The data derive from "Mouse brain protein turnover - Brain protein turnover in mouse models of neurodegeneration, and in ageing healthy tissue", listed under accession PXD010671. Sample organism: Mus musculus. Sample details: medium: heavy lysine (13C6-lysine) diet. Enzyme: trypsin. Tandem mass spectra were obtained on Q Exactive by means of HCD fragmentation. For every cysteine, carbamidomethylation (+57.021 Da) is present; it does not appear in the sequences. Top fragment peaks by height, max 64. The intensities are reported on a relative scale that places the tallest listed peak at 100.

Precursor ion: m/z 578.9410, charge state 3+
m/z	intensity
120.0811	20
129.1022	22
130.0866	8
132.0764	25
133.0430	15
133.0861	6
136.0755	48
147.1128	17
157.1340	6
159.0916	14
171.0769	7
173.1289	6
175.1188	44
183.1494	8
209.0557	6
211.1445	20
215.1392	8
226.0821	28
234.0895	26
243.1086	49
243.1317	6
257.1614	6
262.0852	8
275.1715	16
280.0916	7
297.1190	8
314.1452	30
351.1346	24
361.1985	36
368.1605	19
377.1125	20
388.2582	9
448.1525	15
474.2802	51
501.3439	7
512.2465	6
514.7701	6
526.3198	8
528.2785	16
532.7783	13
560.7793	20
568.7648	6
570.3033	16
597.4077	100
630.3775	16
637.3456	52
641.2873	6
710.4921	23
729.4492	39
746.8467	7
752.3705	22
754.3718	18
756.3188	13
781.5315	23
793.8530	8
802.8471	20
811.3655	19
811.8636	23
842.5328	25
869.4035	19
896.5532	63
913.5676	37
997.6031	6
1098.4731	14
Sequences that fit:
1. IEREPEDNDYLWR, 99%
Mods: none
Calculated mass: 1733.8009 Da
Precursor mass error: +0.1 ppm
Intensity explained: 33%
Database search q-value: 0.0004
Ions assigned:
- y1, 175.1188
- y2, 361.1985
- y3, 474.2802
- y4, 637.3456
- y5, 752.3705
- y11++, 746.8467
- y12++, 811.3655
- b2, 243.1317
- b4, 528.2785
- b6, 754.3718
- b7, 869.4035
- b9, 1098.4731
- y12-NH3++, 802.8471
- a2, 215.1392
- internal EREP, 512.2465
- imm(Y), 136.0755
- imm(W), 159.0916
- y12++ iso1, 811.8636